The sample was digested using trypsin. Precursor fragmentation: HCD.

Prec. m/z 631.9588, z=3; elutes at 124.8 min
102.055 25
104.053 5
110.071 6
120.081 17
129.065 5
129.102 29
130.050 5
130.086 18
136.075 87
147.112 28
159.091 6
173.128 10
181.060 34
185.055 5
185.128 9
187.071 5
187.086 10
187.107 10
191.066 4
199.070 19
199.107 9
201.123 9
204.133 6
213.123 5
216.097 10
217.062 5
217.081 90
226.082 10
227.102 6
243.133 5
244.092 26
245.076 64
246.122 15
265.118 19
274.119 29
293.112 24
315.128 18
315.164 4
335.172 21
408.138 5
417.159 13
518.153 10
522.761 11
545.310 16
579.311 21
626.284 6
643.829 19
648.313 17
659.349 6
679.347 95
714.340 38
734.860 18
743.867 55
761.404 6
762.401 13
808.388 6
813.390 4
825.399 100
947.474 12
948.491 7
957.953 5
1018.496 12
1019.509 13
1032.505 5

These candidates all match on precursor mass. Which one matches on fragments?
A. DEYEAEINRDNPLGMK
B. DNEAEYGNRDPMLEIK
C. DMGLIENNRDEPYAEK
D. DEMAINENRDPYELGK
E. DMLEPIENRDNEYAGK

Choice A, DEYEAEINRDNPLGMK. Ion types: b and y; matched: 12 for A, 1 for B, 1 for C, 4 for D and 2 for E.

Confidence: 0.99
Interpreted peaks: 825.40 y14²⁺, 679.35 y12²⁺, 217.08 a2, 136.08 imm Y, 245.08 b2, 743.87 y13²⁺, 129.10 y1-H2O, 147.11 y1, 102.06 imm E, 293.11 EY internal, 579.31 y10²⁺, 335.17 y3, 265.12 EY-CO internal, 643.83 y11²⁺, 734.86 y13-H2O²⁺, 130.09 y1-NH3, 545.31 y5, 522.76 y9²⁺, 626.28 precursor-NH3³⁺, 659.35 y6, 243.13 EI internal, 104.05 imm M, 408.14 b3